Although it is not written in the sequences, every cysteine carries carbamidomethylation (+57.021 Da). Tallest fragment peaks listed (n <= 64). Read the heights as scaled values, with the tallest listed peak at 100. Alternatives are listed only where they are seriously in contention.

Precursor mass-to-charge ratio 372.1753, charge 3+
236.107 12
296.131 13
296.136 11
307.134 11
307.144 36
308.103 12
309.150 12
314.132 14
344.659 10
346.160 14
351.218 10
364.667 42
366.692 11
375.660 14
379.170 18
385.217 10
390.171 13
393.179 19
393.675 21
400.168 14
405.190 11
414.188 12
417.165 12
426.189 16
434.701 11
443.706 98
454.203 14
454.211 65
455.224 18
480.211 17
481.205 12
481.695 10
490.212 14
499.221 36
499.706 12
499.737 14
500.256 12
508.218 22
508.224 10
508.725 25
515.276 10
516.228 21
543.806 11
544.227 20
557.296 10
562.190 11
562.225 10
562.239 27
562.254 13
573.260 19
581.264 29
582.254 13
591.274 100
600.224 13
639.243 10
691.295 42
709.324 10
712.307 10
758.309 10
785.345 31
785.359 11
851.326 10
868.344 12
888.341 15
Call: VETGHHFCK - 0.99
PTMs: only the fixed ones; Elemental formula: C48H71N15O14S; Intensity explained: 40%; Organism: Candidatus Lokiarchaeum; Order taken from the database: C8-K9
Peak labels:
* 296.136 = y4^2
* 307.144 = y2
* 364.667 = y5^2
* 393.179 = y6^2
* 434.701 = y7-H2O^2
* 443.706 = y7^2
* 454.211 = y3
* 499.221 = y8-H2O^2
* 499.706 = y8-NH3^2
* 508.224 = y8^2
* 573.260 = y4-H2O
* 591.274 = y4
* 785.345 = y6

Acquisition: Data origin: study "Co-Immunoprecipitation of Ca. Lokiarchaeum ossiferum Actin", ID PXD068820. Sample: Candidatus Lokiarchaeum ossiferum. The sample: material: formaldehyde-crosslinked cell lysate; treatment: anti-Lokiactin antibody pull-down; extract: immunoprecipitation, on-bead digest. The protease here was trypsin. Recorded on timsTOF HT.